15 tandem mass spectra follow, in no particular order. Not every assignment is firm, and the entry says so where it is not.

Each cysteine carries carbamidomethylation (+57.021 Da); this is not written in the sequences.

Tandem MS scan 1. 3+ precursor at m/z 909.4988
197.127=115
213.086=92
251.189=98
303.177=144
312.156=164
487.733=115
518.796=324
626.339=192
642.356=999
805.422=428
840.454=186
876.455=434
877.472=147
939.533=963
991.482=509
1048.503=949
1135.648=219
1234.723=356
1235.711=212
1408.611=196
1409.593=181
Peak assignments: none made
Candidates: not identified

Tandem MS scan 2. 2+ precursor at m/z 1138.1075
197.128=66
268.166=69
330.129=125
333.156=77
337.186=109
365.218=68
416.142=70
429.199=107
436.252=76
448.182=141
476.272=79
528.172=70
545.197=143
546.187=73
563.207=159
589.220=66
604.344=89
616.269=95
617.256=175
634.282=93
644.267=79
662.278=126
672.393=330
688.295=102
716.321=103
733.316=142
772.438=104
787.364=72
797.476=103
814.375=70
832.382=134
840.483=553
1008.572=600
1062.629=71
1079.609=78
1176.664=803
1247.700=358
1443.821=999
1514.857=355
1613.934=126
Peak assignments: none made
Candidates: no peptide assigned

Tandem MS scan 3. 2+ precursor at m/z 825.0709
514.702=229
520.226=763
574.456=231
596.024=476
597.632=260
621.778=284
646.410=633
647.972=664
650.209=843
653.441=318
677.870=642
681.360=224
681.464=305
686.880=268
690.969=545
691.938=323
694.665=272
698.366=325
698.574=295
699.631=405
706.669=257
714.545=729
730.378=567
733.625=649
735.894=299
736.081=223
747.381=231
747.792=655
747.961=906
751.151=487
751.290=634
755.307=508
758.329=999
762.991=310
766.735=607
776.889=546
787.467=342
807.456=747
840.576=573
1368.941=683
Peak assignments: none made
Candidates: not identified

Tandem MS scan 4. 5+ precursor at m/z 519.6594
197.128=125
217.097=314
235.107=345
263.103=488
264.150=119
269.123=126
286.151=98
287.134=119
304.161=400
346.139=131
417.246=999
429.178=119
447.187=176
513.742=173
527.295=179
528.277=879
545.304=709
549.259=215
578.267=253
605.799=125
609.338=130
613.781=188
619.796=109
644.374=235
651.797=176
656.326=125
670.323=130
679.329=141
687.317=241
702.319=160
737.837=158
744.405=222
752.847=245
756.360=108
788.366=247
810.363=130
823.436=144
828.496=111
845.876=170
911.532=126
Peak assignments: 304.161: y2+, 417.246: y3+, 545.304: y4+, 644.374: y5+, 828.496: y7+, 263.103: b2+, 286.151: y2-H2O+, 287.134: y2-NH3+, 527.295: y4-H2O+, 528.277: y4-NH3+, 264.150: y4-H2O++, 911.532: y8-CH4SO+, 346.139: b3-H2O+, 447.187: b4-H2O+, 235.107: a2+
Candidates:
1) FDTTFESARPTQTHM(+15.99)ALVQLER 0.90
Error: +0.4 ppm | Backbone bonds with an ion: 6 of 21 | Protein match: NAD-dependent protein deacylase sirtuin-6 (SIRT6, Q8N6T7) | Species: Homo sapiens | Order not fixed by the main ion series: F1-D2, T3-M15, A16-L17, E21-R22

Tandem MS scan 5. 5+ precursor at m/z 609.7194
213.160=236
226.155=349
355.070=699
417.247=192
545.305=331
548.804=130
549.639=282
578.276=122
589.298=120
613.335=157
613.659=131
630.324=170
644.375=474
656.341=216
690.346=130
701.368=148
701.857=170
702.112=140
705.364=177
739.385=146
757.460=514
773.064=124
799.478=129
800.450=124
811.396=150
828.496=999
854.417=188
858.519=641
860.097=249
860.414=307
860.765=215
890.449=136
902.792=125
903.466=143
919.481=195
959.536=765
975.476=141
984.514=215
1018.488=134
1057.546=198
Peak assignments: 417.247: y3+, 545.305: y4+, 644.375: y5+, 757.460: y6+, 828.496: y7+, 959.536: y8+, 548.804: y9++, 919.481: y16++, 613.335: y16+++, 656.341: y17+++, 1057.546: y18++, 705.364: y18+++, 860.097: y22+++, 902.792: y23+++, 213.160: internal LV, 226.155: internal PK, 589.298: internal PKFDT, 690.346: internal PKFDTT
Candidates:
1) GLAPKFDTTFESARPTQTHMALVQLER 0.90
Error: +1.9 ppm | Backbone bonds with an ion: 12 of 26 | Protein match: NAD-dependent protein deacylase sirtuin-6 (SIRT6, Q8N6T7) | Species: Homo sapiens | Order not fixed by the main ion series: G1-P4, F6-T9, S12-T18, L25-R27

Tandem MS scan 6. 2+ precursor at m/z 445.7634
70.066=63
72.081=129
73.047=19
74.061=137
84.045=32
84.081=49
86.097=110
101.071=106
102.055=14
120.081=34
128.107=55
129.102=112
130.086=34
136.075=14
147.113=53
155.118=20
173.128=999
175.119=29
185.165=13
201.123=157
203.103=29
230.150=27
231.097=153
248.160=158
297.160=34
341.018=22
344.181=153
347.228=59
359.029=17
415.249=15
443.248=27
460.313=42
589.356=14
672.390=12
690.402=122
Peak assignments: 147.113: y1+, 248.160: y2+, 347.228: y3+, 460.313: y4+, 589.356: y5+, 690.402: y6+, 201.123: b2+, 129.102: y1-H2O+, 130.086: y1-NH3+, 230.150: y2-H2O+, 672.390: y6-H2O+, 74.061: a1+, 173.128: a2+, 203.103: internal TE-CO, 231.097: internal TE, 344.181: internal TEL, 443.248: internal VTEL, 72.081: V immonium, 84.045: E-H2O immonium, 84.081: K-NH3 immonium, 86.097: L/I immonium, 102.055: E immonium
Candidates:
1) TVTELVTK 0.98
Error: +0.2 ppm | Backbone bonds with an ion: 6 of 7 | Protein match: pre-rRNA 2'-O-ribose RNA methyltransferase FTSJ3 (FTSJ3, Q8IY81) | Species: Homo sapiens | Order not fixed by the main ion series: T1-V2

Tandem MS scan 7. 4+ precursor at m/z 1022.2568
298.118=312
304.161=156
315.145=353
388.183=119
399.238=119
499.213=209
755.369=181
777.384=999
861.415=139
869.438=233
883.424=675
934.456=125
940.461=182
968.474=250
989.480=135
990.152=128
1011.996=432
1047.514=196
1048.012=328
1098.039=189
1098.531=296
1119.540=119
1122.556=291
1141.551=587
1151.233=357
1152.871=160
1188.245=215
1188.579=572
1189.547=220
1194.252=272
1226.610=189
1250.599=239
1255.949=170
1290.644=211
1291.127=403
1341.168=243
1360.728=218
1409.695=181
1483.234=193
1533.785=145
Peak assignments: none made
Candidates: not identified

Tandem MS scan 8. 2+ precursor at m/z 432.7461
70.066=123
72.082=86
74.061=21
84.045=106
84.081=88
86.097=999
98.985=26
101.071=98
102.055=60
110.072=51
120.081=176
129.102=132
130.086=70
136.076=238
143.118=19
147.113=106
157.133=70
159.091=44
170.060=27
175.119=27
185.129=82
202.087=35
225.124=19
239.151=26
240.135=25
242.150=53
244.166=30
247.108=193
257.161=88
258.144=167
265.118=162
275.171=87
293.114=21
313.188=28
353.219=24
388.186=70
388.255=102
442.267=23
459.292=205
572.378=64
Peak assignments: 147.113: y1+, 275.171: y2+, 388.255: y3+, 459.292: y4+, 572.378: y5+, 293.114: b2+, 129.102: y1-H2O+, 130.086: y1-NH3+, 257.161: y2-H2O+, 258.144: y2-NH3+, 442.267: y4-NH3+, 388.186: b3-H2O+, 102.055: a1+, 265.118: a2+, 157.133: internal LA-CO, 185.129: internal LA, 242.150: internal LQ, 313.188: internal ALQ, 84.045: E-H2O immonium, 84.081: K-NH3 immonium, 86.097: L/I immonium, 101.071: Q immonium, 136.076: Y immonium
Candidates:
1) EYLALQK 0.90
Error: +2.7 ppm | Backbone bonds with an ion: 5 of 6 | Protein match: La-related protein 7 (LARP7, Q4G0J3) | Species: Homo sapiens | Order not fixed by the main ion series: E1-Y2

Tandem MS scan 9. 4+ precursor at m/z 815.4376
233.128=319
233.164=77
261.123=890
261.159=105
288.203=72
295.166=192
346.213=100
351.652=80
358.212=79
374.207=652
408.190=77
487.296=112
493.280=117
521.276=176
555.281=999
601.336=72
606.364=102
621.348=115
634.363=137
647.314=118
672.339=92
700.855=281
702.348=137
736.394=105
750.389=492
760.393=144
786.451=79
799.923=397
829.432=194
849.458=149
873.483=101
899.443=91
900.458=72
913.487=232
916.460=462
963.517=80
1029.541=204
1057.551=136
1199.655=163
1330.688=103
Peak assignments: none made
Candidates: no confident match

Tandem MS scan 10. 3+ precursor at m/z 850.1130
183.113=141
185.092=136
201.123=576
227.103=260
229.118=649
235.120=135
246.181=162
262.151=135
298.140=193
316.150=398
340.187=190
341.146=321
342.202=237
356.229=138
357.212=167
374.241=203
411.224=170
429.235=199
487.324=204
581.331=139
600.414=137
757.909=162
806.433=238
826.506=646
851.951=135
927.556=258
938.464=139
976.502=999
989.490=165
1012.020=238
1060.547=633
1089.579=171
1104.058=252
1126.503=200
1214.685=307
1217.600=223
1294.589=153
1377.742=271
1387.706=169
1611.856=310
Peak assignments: none made
Candidates: unidentified

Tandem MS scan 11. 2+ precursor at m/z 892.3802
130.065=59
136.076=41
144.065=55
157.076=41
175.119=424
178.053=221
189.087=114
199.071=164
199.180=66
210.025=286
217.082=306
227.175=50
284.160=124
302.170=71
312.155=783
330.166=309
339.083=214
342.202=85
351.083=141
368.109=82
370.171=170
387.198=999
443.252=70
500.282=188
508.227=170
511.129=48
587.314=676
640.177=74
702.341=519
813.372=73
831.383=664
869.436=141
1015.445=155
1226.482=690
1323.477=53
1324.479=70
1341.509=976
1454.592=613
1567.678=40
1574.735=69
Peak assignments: none made
Candidates: unidentified

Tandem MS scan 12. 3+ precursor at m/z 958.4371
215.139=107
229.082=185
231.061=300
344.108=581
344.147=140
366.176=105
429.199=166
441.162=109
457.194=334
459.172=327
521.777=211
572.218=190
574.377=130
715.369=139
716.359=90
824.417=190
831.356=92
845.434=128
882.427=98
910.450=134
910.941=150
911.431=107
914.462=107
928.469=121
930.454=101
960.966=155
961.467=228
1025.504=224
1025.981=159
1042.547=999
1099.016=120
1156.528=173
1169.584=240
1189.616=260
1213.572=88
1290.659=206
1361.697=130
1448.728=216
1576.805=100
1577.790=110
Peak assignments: none made
Candidates: no confident match

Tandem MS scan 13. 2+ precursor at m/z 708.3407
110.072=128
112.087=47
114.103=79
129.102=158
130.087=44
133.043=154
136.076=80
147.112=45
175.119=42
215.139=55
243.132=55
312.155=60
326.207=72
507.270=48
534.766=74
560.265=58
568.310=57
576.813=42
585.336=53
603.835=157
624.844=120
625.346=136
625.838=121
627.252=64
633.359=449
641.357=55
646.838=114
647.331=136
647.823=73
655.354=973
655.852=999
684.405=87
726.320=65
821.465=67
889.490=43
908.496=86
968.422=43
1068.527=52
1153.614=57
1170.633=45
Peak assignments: none made
Candidates: none found

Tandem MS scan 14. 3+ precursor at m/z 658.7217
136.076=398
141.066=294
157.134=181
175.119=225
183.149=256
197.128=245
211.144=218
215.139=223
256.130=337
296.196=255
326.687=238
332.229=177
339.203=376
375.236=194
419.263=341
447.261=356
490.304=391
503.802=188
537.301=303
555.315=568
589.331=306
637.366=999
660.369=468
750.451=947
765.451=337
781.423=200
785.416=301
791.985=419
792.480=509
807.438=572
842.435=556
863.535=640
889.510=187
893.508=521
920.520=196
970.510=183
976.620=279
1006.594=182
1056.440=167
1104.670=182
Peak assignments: none made
Candidates: no peptide assigned

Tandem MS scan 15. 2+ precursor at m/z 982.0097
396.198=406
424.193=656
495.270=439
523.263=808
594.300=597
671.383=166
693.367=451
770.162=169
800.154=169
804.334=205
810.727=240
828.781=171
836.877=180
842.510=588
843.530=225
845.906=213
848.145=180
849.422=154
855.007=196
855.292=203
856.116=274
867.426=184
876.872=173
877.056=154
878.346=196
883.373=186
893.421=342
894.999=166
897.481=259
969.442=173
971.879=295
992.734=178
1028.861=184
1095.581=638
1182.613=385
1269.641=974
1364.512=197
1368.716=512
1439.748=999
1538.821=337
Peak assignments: none made
Candidates: unknown

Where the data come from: Sample source (organism): Homo sapiens. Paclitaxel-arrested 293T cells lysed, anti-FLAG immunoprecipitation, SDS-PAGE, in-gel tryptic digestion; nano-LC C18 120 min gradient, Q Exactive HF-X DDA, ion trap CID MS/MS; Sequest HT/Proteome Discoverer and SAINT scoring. The sample: strain: HEK293T; material: cells; treatment: paclitaxel (mitotic arrest); time: mitosis; medium: DMEM with 10% fetal bovine serum; extract: anti-FLAG immunoprecipitation, in-gel digest. The peptides come from proteins digested with trypsin. The method of fragmentation was HCD.